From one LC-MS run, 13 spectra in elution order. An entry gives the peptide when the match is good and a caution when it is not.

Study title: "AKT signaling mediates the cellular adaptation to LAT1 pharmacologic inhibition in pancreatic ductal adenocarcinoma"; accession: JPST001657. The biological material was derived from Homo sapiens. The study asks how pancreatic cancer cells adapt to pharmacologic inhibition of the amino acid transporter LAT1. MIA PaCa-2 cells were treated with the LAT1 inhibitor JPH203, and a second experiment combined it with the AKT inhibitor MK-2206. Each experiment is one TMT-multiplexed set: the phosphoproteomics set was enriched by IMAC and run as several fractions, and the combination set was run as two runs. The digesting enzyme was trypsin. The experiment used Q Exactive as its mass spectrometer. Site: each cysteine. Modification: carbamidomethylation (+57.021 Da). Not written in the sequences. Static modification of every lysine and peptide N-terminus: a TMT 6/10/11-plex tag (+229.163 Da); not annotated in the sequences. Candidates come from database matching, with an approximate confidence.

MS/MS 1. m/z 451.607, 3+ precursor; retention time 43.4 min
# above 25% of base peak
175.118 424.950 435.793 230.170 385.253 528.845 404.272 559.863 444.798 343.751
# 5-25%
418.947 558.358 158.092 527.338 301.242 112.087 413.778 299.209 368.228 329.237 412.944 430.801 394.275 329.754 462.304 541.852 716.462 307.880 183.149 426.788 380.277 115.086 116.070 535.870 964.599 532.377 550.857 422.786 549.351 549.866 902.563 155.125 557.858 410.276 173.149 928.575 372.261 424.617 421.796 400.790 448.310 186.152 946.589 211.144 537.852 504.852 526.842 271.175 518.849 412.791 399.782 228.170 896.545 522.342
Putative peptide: VKTT[+79.9663]PLR
Reliability: 95%
Marked peaks: 175.12 -> y1+ | 385.25 -> y3+ | 329.24 -> b1+ | 343.75 -> b2++ | 394.28 -> b3++ | 158.09 -> y1-NH3+ | 271.18 -> y2-NH3+ | 368.23 -> y3-NH3+ | 435.79 -> b4-H3PO4++ | 301.24 -> a1+ | 418.95 -> precursor-H3PO4+++ | 112.09 -> Imm-R-NH3 | 230.17 -> intact tag

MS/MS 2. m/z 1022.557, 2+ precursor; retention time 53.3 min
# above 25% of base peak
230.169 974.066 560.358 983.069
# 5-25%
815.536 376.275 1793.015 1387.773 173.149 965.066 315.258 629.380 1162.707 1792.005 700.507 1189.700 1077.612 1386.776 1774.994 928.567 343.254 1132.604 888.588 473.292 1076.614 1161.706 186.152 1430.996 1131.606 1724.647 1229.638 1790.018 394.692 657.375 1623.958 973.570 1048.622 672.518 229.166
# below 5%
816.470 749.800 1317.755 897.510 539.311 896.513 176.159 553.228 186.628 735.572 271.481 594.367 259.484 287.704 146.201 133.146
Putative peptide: IKDTCIQS[+79.9663]PSK
Reliability: 99%
Marked peaks: 376.28 -> y1+ | 560.36 -> y3+ | 343.25 -> b1+ | 700.51 -> b2+ | 815.54 -> b3+ | 1076.61 -> b5+ | 1189.70 -> b6+ | 1317.76 -> b7+ | 629.38 -> y4-H3PO4+ | 1131.61 -> y8-H3PO4+ | 1386.78 -> b8-H3PO4+ | 315.26 -> a1+ | 672.52 -> a2+ | 1048.62 -> a5+ | 1161.71 -> a6+ | 973.57 -> precursor-H3PO4++ | 230.17 -> intact tag | 1077.61 -> b5+ iso1 | 1132.60 -> y8-H3PO4+ iso1 | 1387.77 -> b8-H3PO4+ iso1

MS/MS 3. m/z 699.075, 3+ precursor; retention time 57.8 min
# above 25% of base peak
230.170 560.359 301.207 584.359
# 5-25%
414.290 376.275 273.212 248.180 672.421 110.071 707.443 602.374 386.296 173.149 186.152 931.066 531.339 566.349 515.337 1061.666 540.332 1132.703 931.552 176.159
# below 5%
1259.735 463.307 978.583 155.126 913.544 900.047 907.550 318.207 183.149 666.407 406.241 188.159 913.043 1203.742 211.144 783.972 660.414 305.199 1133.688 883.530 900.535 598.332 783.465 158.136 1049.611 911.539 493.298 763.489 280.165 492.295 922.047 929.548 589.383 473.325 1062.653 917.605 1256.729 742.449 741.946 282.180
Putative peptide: AITS[+79.9663]PLAAGSKPSK
Reliability: 99%
Marked peaks: 376.28 -> y1+ | 463.31 -> y2+ | 560.36 -> y3+ | 1061.67 -> y6+ | 531.34 -> y6++ | 1132.70 -> y7+ | 1203.74 -> y8+ | 602.37 -> y8++ | 707.44 -> y10++ | 301.21 -> b1+ | 414.29 -> b2+ | 515.34 -> b3+ | 584.36 -> b4-H3PO4+ | 273.21 -> a1+ | 386.30 -> a2+ | 183.15 -> int(PL-CO) | 211.14 -> int(PL) | 282.18 -> int(PLA) | 230.17 -> intact tag

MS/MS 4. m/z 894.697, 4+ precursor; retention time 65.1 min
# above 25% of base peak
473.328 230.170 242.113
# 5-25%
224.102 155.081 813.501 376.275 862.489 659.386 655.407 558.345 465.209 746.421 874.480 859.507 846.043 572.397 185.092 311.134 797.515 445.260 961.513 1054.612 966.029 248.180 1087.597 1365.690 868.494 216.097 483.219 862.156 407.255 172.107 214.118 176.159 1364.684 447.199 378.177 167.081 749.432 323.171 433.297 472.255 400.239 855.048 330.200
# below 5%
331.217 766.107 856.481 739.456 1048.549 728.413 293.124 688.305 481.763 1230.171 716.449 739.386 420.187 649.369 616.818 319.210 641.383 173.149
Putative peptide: TNLTSQSSTTNLPGS[+79.9663]PGSPGSPGSPGSPGSVPK
Reliability: 25%
Alternatives: TNLTSQSSTTNLPGSPGS[+79.9663]PGSPGSPGSPGSVPK (20%); TNLTSQSSTTNLPGSPGSPGS[+79.9663]PGSPGSPGSVPK (20%); TNLTSQSSTTNLPGSPGSPGSPGS[+79.9663]PGSPGSVPK (15%); anything else (20%)
Marked peaks under the best match: 376.28 -> y1+ | 473.33 -> y2+ | 572.40 -> y3+ | 716.45 -> y5+ | 813.50 -> y6+ | 407.26 -> y6++ | 1054.61 -> y9+ | 331.22 -> b1+ | 445.26 -> b2+ | 558.35 -> b3+ | 659.39 -> b4+ | 746.42 -> b5+ | 874.48 -> b6+ | 961.51 -> b7+ | 1048.55 -> b8+ | 1364.68 -> b11+ | 641.38 -> b4-H2O+ | 728.41 -> b5-H2O+ | 155.08 -> int(PG) | 167.08 -> int(SP-H2O) | 185.09 -> int(SP) | 216.10 -> int(SQ) | 224.10 -> int(PGS-H2O) | 242.11 -> int(PGS) | 483.22 -> int(PGSPGS) | 230.17 -> intact tag | 1365.69 -> b11+ iso1

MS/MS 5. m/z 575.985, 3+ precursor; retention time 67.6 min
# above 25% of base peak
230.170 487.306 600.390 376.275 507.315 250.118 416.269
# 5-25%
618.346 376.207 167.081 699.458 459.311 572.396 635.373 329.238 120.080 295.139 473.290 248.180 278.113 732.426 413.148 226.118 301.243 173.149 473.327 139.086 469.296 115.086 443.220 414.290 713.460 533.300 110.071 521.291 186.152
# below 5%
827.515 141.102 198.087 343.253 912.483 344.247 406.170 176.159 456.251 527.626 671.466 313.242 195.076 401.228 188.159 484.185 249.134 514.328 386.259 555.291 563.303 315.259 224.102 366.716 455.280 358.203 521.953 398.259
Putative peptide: VSALVQS[+79.9663]PQMK
Reliability: 99%
Marked peaks: 376.28 -> y1+ | 507.32 -> y2+ | 635.37 -> y3+ | 732.43 -> y4+ | 366.72 -> y4++ | 329.24 -> b1+ | 416.27 -> b2+ | 487.31 -> b3+ | 600.39 -> b4+ | 699.46 -> b5+ | 827.52 -> b6+ | 618.35 -> y3-NH3+ | 358.20 -> y4-NH3++ | 401.23 -> y5-H3PO4++ | 398.26 -> b2-H2O+ | 469.30 -> b3-H2O+ | 301.24 -> a1+ | 459.31 -> a3+ | 572.40 -> a4+ | 671.47 -> a5+ | 226.12 -> int(PQ) | 230.17 -> intact tag

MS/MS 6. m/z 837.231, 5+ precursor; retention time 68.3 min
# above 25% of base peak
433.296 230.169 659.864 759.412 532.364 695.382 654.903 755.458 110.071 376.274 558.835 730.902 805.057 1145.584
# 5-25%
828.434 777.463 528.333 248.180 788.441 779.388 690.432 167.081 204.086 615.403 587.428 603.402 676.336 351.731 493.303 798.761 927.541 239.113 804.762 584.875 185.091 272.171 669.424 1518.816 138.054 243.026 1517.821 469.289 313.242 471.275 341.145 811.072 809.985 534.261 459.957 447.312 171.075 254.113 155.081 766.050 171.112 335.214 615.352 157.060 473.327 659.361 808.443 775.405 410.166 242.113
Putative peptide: KDVSLDSDAAGPPTPCKPSS[+79.9663]PGADSSLSSAVGK
Reliability: 35%
Alternatives: KDVSLDSDAAGPPT[+79.9663]PCKPSSPGADSSLSSAVGK (20%); KDVSLDSDAAGPPTPCKPSSPGADS[+79.9663]SLSSAVGK (10%); KDVSLDSDAAGPPTPCKPS[+79.9663]SPGADSSLSSAVGK (10%); anything else (25%)
Marked peaks under the best match: 376.27 -> y1+ | 433.30 -> y2+ | 532.36 -> y3+ | 603.40 -> y4+ | 690.43 -> y5+ | 777.46 -> y6+ | 587.43 -> b1+ | 351.73 -> b2++ | 558.84 -> b6++ | 659.86 -> b8++ | 695.38 -> b9++ | 730.90 -> b10++ | 1517.82 -> b11+ | 759.41 -> b11++ | 155.08 -> int(GP) | 167.08 -> int(PS-H2O) | 171.11 -> int(AV) | 185.09 -> int(PS) | 341.15 -> int(PGAD) | 230.17 -> intact tag | 1518.82 -> b11+ iso1

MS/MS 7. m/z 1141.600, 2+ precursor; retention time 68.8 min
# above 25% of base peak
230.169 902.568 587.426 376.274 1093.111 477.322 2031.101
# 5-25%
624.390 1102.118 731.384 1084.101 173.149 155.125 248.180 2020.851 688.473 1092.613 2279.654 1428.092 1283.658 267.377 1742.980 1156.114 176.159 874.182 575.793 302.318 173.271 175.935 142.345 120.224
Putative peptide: KTVDMES[+79.9663]TEVFTK
Reliability: 55%
Alternatives: KTVDMEST[+79.9663]EVFTK (40%)
Marked peaks under the best match: 376.27 -> y1+ | 477.32 -> y2+ | 624.39 -> y3+ | 587.43 -> b1+ | 688.47 -> b2+ | 902.57 -> b4+ | 731.38 -> b9-H3PO4++ | 1092.61 -> precursor-H3PO4++ | 230.17 -> intact tag

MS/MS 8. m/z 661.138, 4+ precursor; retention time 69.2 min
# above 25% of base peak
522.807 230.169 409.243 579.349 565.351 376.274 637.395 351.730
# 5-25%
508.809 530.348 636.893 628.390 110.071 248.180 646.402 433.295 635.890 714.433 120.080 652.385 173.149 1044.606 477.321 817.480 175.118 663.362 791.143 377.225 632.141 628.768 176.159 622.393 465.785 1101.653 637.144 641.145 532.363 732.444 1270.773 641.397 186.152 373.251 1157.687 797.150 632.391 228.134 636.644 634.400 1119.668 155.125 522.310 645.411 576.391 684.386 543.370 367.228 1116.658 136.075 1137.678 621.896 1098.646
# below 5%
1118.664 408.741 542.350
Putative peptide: KDDINLLPSKSS[+79.9663]VTK
Reliability: 80%
Alternatives: KDDINLLPSKS[+79.9663]SVTK (15%)
Marked peaks under the best match: 376.27 -> y1+ | 477.32 -> y2+ | 576.39 -> y3+ | 351.73 -> b2++ | 817.48 -> b3+ | 409.24 -> b3++ | 465.79 -> b4++ | 1044.61 -> b5+ | 522.81 -> b5++ | 1157.69 -> b6+ | 579.35 -> b6++ | 1270.77 -> b7+ | 635.89 -> b7++ | 645.41 -> y4-H3PO4+ | 732.44 -> y5-H3PO4+ | 637.40 -> y8-H3PO4++ | 636.64 -> precursor-H3PO4++++ | 228.13 -> int(IN) | 542.35 -> int(PSK) | 230.17 -> intact tag

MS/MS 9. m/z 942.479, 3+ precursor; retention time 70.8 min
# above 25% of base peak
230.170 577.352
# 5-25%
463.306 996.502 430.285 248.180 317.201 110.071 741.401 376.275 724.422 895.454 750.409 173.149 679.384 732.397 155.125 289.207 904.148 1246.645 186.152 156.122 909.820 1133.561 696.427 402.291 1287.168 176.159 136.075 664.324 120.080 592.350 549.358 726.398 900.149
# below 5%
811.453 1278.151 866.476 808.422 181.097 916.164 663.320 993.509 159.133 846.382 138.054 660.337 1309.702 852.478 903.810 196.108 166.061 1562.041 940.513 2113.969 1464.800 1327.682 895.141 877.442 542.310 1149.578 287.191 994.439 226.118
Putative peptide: SLFFSS[+79.9663]KEDIHTSESESK
Reliability: 95%
Marked peaks: 376.28 -> y1+ | 463.31 -> y2+ | 592.35 -> y3+ | 679.38 -> y4+ | 808.42 -> y5+ | 895.45 -> y6+ | 996.50 -> y7+ | 1133.56 -> y8+ | 1246.65 -> y9+ | 317.20 -> b1+ | 430.29 -> b2+ | 577.35 -> b3+ | 724.42 -> b4+ | 811.45 -> b5+ | 877.44 -> y6-H2O+ | 1149.58 -> y16-H3PO4++ | 741.40 -> b9-H3PO4++ | 866.48 -> b11-H3PO4++ | 289.21 -> a1+ | 402.29 -> a2+ | 549.36 -> a3+ | 696.43 -> a4+ | 909.82 -> precursor-H3PO4+++ | 110.07 -> Imm-H | 120.08 -> Imm-F | 230.17 -> intact tag

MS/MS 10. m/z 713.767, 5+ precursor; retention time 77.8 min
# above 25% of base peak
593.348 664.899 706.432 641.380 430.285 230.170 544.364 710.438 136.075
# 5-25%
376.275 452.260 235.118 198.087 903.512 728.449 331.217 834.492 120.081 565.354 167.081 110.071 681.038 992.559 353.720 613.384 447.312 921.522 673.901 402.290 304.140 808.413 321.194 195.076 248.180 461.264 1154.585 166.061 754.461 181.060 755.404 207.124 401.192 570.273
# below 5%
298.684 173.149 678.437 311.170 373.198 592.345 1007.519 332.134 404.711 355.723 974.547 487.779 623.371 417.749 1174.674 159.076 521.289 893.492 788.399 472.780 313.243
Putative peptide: TVYLQSALSSSTSAEKFPS[+79.9663]PHPS[+79.9663]PAK
Reliability: 45%
Alternatives: TVYLQSALS[+79.9663]SSTSAEKFPSPHPS[+79.9663]PAK (20%); TVYLQSALSSS[+79.9663]TSAEKFPSPHPS[+79.9663]PAK (10%); TVYLQSALSS[+79.9663]STSAEKFPSPHPS[+79.9663]PAK (10%); anything else (15%)
Marked peaks under the best match: 376.28 -> y1+ | 447.31 -> y2+ | 544.36 -> y3+ | 808.41 -> y5+ | 404.71 -> y5++ | 331.22 -> b1+ | 430.29 -> b2+ | 593.35 -> b3+ | 706.43 -> b4+ | 834.49 -> b5+ | 921.52 -> b6+ | 992.56 -> b7+ | 613.38 -> y4-H3PO4+ | 710.44 -> y5-H3PO4+ | 355.72 -> y5-H3PO4++ | 472.78 -> y7-H3PO4++ | 903.51 -> b6-H2O+ | 974.55 -> b7-H2O+ | 1174.67 -> b9-H2O+ | 402.29 -> a2+ | 565.35 -> a3+ | 678.44 -> a4+ | 159.08 -> int(SA) | 207.12 -> int(PH-CO) | 235.12 -> int(PH) | 110.07 -> Imm-H | 120.08 -> Imm-F | 136.08 -> Imm-Y | 230.17 -> intact tag

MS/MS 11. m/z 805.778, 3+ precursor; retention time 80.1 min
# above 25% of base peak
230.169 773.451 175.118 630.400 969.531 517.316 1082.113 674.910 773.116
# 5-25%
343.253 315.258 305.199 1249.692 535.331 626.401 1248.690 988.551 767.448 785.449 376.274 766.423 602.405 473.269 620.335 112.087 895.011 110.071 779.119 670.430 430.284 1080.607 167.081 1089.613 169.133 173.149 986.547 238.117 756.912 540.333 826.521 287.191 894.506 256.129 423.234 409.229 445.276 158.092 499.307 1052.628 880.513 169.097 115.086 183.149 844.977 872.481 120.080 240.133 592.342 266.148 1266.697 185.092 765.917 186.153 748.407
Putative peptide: ISSLPVSRPIS[+79.9663]PSPSAILER
Reliability: 99%
Marked peaks: 175.12 -> y1+ | 785.45 -> y7+ | 872.48 -> y8+ | 969.53 -> y9+ | 343.25 -> b1+ | 430.28 -> b2+ | 517.32 -> b3+ | 630.40 -> b4+ | 826.52 -> b6+ | 535.33 -> b8++ | 158.09 -> y1-NH3+ | 1248.69 -> y12-H3PO4+ | 499.31 -> b3-H2O+ | 1052.63 -> b8-NH3+ | 674.91 -> b11-H3PO4++ | 894.51 -> b16-H3PO4++ | 315.26 -> a1+ | 602.41 -> a4+ | 773.12 -> precursor-H3PO4+++ | 238.12 -> int(PSA-H2O) | 256.13 -> int(PSA) | 112.09 -> Imm-R-NH3 | 230.17 -> intact tag | 773.45 -> precursor-H3PO4+++ iso1 | 895.01 -> b16-H3PO4++ iso1 | 1249.69 -> y12-H3PO4+ iso1

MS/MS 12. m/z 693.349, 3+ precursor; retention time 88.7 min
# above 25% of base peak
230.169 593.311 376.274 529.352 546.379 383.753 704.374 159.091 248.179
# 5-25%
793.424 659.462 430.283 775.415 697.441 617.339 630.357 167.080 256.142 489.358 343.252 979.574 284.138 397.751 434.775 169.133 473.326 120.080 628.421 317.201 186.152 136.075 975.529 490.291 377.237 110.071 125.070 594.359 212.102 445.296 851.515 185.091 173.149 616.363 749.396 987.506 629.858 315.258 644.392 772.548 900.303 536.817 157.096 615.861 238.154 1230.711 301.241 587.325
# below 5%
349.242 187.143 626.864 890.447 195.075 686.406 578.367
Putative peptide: FTDVTLSPWSGDS[+79.9663]K
Reliability: 95%
Marked peaks: 376.27 -> y1+ | 377.24 -> b1+ | 593.31 -> b3+ | 793.42 -> b5+ | 445.30 -> y2-H3PO4+ | 617.34 -> y4-H3PO4+ | 704.37 -> y5-H3PO4+ | 890.45 -> y6-H3PO4+ | 987.51 -> y7-H3PO4+ | 775.42 -> b5-H2O+ | 975.53 -> b7-H2O+ | 349.24 -> a1+ | 120.08 -> Imm-F | 159.09 -> Imm-W | 230.17 -> intact tag

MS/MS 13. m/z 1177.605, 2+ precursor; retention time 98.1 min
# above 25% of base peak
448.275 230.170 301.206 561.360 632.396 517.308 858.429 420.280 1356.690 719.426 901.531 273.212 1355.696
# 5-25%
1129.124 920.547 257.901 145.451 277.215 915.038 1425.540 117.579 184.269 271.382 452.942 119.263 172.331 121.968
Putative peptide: AFLASLS[+79.9663]PAMVVPEDQLTR
Reliability: 90%
Marked peaks: 517.31 -> y4+ | 858.43 -> y7+ | 1355.70 -> y12+ | 301.21 -> b1+ | 448.28 -> b2+ | 561.36 -> b3+ | 632.40 -> b4+ | 719.43 -> b5+ | 901.53 -> b7-H3PO4+ | 273.21 -> a1+ | 420.28 -> a2+ | 230.17 -> intact tag | 1356.69 -> y12+ iso1